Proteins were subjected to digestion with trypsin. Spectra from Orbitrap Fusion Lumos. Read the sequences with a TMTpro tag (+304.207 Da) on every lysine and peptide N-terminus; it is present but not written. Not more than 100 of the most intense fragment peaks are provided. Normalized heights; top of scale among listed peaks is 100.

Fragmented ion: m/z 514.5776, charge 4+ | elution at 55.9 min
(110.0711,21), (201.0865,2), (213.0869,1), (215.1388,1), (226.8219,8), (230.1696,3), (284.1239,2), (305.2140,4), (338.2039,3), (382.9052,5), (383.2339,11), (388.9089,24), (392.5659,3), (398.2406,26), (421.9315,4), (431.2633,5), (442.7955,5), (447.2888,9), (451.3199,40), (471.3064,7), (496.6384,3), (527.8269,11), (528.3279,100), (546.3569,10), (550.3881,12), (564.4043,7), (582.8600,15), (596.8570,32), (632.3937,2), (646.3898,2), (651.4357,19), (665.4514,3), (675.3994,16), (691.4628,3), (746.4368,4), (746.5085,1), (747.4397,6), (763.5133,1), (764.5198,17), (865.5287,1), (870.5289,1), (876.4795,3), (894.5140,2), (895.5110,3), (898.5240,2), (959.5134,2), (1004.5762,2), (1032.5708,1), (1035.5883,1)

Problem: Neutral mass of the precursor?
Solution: (m/z − 1.00728) × 4 = 2054.281 Da.

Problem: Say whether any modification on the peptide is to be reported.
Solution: The answer is no.

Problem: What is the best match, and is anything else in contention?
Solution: FKGNHVLTVK
Certainty: firm

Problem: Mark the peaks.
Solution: 110.07 is imm. H, 215.14 is int LT, 305.21 is whole tag, 398.24 is b5+++, 431.26 is b6+++, 442.80 is b2++, 451.32 is y1, 471.31 is b3++, 528.33 is b4++, 550.39 is y2, 596.86 is b5++, 646.39 is b6++, 651.44 is y3, 746.51 is y4-H2O, 764.52 is y4

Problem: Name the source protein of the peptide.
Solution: NADH-quinone oxidoreductase subunit I (nuoI, Q6MIR9), residues 55 to 64.

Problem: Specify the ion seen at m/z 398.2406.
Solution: m/z: 398.2406 | Ion: b5+++ | Description: the first 5 residues (FKGNH), charge 3+

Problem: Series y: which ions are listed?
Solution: y1, y2, y3 and y4.